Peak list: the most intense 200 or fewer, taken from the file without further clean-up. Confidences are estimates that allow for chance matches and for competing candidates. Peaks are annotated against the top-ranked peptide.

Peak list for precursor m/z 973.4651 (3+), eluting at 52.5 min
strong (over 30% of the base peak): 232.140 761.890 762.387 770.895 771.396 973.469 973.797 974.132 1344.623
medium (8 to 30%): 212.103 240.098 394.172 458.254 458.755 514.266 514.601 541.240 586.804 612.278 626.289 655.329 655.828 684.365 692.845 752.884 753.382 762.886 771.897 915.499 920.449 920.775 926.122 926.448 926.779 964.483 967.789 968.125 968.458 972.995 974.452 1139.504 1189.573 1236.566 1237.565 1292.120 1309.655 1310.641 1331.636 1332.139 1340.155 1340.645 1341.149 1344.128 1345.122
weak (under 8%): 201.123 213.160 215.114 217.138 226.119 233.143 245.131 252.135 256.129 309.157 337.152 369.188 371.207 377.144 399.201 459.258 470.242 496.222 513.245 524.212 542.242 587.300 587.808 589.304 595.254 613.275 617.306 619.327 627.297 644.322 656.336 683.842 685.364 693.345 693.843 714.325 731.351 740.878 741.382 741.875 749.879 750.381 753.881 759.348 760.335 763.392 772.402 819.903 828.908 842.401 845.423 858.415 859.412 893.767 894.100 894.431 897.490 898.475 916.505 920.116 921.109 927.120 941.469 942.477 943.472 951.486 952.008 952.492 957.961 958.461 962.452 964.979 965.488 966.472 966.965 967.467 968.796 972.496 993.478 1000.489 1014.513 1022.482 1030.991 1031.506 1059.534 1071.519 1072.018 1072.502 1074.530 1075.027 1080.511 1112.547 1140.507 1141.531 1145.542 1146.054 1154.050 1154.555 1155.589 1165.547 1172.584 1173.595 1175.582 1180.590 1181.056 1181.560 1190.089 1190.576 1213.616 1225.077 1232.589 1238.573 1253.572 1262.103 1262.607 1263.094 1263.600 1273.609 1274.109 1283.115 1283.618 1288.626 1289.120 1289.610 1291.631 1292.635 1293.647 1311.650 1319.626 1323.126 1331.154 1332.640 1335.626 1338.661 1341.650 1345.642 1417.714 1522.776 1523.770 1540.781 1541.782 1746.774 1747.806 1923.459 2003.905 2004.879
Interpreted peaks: 232.140 = y2 +GR, 915.499 = y8, 458.254 = y8^2+, 586.804 = y11^2+ +AAD, 644.322 = y12^2+ +D, 1540.781 = y14 +PR, 770.895 = y14^2+, 966.472 = y17^2+ +FED, 1030.991 = y18^2+ +E, 1080.511 = y19^2+ +V, 1154.050 = y20^2+ +F, 1189.573 = y21^2+ +A, 1291.631 = y23^2+ +GF, 1340.155 = y24^2+ +P, 893.767 = y24^3+, 926.122 = y25^3+ +P, 240.098 = b2 +[Formyl]-NP, 337.152 = b3 +P, 394.172 = b4 +G, 541.240 = b5 +F, 612.278 = b6 +A, 759.348 = b7 +F, 858.415 = b8 +V, 1746.774 = b15, 1165.547 = b21^2+, 1344.128 = b24^2+ +ELD, 215.114 = y2-17, 897.490 = y8-18, 898.475 = y8-17, 1522.776 = y14-18, 761.890 = y14-18^2+, 819.903 = y15-17^2+, 957.961 = y17-17^2+, 1022.482 = y18-17^2+, 1071.519 = y19-18^2+, 1145.542 = y20-17^2+, 1181.056 = y21-17^2+, 1283.115 = y23-17^2+, 1331.154 = y24-18^2+, 1331.636 = y24-17^2+, 377.144 = b4-17, 524.212 = b5-17, 595.254 = b6-17, 212.103 = a2, 309.157 = a3, 513.245 = a5, 731.351 = a7, 967.789 = prec-17^3+, 252.135 = int(PPG), 369.188 = int(DPR), 399.201 = int(PPGF), 470.242 = int(PPGFA), 617.306 = int(PPGFAF), 619.327 = int(PGFAFV), 626.289 = int(PRDAAD), 233.143 = y2 M+1, 458.755 = y8^2+ M+1, 459.258 = y8^2+ M+2, 542.242 = b5 M+1, 587.300 = y11^2+ M+1, 627.297 = int(PRDAAD) M+1, 762.387 = y14-18^2+ M+1, 762.886 = y14-18^2+ M+2, 763.392 = y14-18^2+ M+3, 771.396 = y14^2+ M+1, 771.897 = y14^2+ M+2, 772.402 = y14^2+ M+3, 859.412 = b8 M+1, 894.100 = y24^3+ M+1, 894.431 = y24^3+ M+2, 916.505 = y8 M+1, 926.448 = y25^3+ M+1, 926.779 = y25^3+ M+2, 927.120 = y25^3+ M+3, 966.965 = y17^2+ M+1, 967.467 = y17^2+ M+2, 968.125 = prec-17^3+ M+1, 968.458 = prec-17^3+ M+2, 968.796 = prec-17^3+ M+3, 1072.018 = y19-18^2+ M+1, 1154.555 = y20^2+ M+1, 1181.560 = y21-17^2+ M+1, 1283.618 = y23-17^2+ M+1, 1332.139 = y24-17^2+ M+1, 1332.640 = y24-17^2+ M+2, 1340.645 = y24^2+ M+1, 1341.149 = y24^2+ M+2, 1341.650 = y24^2+ M+3, 1344.623 = b24^2+ M+1, 1345.122 = b24^2+ M+2, 1523.770 = y14-18 M+1, 1541.782 = y14 M+1
Best candidate: [Formyl]-NPPGFAFVEFEDPRDAADAVRELDGR
Chance of being right: 0.85
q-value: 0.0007
From protein: Serine/arginine-rich splicing factor 3 (Srsf3, P84104)
Order not fixed by the main ion series: F10-D12, P13-R14, A16-D18, A19-R21, E22-D24, G25-R26

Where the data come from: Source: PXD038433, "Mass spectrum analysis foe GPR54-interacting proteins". The origin of the sample is Mus musculus. The sample: strain: RAW264.7; material: macrophage cell line whole-cell lysate; time: 20 minutes; extract: anti-Gpr54 immunoprecipitation, on-bead tryptic digest. The peptides come from proteins digested with trypsin. How were the spectra acquired? On Q Exactive, using HCD.